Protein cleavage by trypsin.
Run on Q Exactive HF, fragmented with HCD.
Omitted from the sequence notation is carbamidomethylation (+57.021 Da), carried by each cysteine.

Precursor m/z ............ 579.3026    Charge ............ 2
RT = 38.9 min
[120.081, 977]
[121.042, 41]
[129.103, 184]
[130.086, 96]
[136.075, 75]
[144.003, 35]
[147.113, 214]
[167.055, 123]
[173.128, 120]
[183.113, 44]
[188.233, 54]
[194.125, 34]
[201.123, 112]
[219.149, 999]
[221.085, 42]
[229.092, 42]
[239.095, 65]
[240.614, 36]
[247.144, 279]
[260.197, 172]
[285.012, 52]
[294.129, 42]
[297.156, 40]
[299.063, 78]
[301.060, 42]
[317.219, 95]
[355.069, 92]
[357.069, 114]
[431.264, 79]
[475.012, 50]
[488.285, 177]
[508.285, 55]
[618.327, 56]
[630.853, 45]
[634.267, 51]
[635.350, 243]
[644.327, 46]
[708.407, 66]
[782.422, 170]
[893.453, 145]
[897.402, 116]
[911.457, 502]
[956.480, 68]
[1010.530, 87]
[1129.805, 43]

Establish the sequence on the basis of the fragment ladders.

Taking the precursor at m/z 579.3026 with its charge of 2+, we get a neutral mass of 1156.591 Da.

The y series goes from the C-terminus, and its starting value is water plus a proton (19.018):
y1 147.113: +128.095 = K
y2 260.197: +113.084 = L/I
y3 317.219: +57.022 = G
y4 431.264: +114.045 = N
y5 488.285: +57.021 = G
y6 635.350: +147.065 = F
y7 782.422: +147.072 = F
y8 911.457: +129.035 = E
y9 1010.530: +99.073 = V
MH+ exceeds the last y ion by 147.07, corresponding to F

The matched peptide reads FVEFFGNGLK and has a calculated mass of 1156.592 Da. The ladders do not distinguish L from I.

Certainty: 99%
Annotated peaks:
mz,ion
120.081,immonium F
129.103,y1-H2O
130.086,y1-NH3
147.113,y1
219.149,a2
229.092,int GNG
247.144,b2
260.197,y2
317.219,y3
431.264,y4
488.285,y5
618.327,y6-NH3
635.350,y6
782.422,y7
893.453,y8-H2O
911.457,y8
1010.530,y9